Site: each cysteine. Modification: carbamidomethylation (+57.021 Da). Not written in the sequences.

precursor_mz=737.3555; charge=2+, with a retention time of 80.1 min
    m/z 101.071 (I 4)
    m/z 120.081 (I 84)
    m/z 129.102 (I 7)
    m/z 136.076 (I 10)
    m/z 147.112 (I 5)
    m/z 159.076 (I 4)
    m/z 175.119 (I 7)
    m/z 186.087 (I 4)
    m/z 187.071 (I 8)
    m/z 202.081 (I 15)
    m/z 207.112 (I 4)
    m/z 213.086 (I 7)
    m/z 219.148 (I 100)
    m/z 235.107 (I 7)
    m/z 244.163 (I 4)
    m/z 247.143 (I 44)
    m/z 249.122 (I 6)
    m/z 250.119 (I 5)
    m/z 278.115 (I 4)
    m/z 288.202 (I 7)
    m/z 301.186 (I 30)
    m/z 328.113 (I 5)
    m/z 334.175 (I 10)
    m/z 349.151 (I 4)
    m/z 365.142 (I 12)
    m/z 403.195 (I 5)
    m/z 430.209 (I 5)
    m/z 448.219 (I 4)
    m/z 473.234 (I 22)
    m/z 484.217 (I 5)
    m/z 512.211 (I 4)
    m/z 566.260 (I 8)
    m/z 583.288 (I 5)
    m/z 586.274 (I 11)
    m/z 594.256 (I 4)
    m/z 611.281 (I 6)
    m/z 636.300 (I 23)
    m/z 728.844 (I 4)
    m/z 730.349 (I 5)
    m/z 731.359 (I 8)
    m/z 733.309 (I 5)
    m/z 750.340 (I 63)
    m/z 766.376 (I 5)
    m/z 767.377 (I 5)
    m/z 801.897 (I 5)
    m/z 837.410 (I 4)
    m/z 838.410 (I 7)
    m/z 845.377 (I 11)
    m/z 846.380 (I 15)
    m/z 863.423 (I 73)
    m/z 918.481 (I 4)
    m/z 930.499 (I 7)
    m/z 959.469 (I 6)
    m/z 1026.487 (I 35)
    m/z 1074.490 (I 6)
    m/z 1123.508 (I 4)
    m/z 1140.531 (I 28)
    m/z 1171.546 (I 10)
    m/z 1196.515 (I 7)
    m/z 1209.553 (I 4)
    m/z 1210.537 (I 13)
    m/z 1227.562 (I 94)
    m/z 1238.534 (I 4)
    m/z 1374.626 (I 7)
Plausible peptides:
  VFSNYLNYGDGPK (confidence 99%)
Modified residues: none; Bond coverage: 11 of 12; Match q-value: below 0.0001; Residues the ladder does not order: G9-D10
Explained peaks:
147.112: y(1)
244.163: y(2)
301.186: y(3)
473.234: y(5)
636.300: y(6)
750.340: y(7)
863.423: y(8)
1026.487: y(9)
1140.531: y(10)
1227.562: y(11)
1374.626: y(12)
247.143: b(2)
334.175: b(3)
448.219: b(4)
611.281: b(5)
838.410: b(7)
129.102: y(1)-H2O
733.309: y(7)-NH3
1123.508: y(10)-NH3
1209.553: y(11)-H2O
1210.537: y(11)-NH3
430.209: b(4)-H2O
594.256: b(5)-NH3
219.148: a(2)
583.288: a(5)
728.844: precursor-NH3^2+
202.081: internal-SN
207.112: internal-FS-CO
235.107: internal-FS
250.119: internal-NY-CO
278.115: internal-NY
349.151: internal-FSN
365.142: internal-SNY
512.211: internal-FSNY
120.081: immonium F
136.076: immonium Y

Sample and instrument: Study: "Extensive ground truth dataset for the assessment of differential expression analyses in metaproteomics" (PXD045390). Proteins were cut into peptides with trypsin. The mass spectrometer used was Orbitrap Exploris 480, with HCD as the fragmentation method.